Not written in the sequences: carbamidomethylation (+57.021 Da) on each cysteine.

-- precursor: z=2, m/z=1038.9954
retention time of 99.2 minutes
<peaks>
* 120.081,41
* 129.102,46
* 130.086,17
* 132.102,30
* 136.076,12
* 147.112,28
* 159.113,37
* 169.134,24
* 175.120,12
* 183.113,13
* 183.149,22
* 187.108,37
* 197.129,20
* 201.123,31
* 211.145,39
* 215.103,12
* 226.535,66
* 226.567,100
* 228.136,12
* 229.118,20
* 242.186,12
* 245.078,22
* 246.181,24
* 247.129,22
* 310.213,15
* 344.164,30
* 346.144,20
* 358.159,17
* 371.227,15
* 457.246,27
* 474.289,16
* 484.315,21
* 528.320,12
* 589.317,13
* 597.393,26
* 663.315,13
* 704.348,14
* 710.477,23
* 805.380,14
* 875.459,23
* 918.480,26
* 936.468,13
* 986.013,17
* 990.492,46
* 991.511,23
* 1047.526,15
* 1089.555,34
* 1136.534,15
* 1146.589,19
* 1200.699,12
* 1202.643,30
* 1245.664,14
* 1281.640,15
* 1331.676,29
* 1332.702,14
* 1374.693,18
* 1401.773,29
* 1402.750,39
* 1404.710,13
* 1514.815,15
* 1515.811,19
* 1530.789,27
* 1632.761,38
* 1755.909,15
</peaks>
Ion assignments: 175.120: y1 | 663.315: y5 | 875.459: y7 | 990.492: y8 | 1089.555: y9 | 1202.643: y10 | 1331.676: y11 | 1402.750: y12 | 1632.761: y14 | 215.103: b2 | 346.144: b3 | 187.108: a2
Leading candidate: VDMVDDAELVDLVEMEVR (confidence 99%)
Modifications: none
Elemental formula: C87H145N21O33S2
Calculated mass: 2075.9755 Da
Error: +0.4 ppm
Explained intensity: 22%
Backbone bonds with an ion: 11 of 17
Order not shown by the fragments: V1-D2, L12-V13, E14-V17

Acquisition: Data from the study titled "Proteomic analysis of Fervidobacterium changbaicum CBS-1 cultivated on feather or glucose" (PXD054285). Organism of origin: Fervidobacterium changbaicum. Experimental condition: strain: CBS-1; genome: CP026721. Enzymatic digestion was performed using trypsin. The instrument was Orbitrap Exploris 480.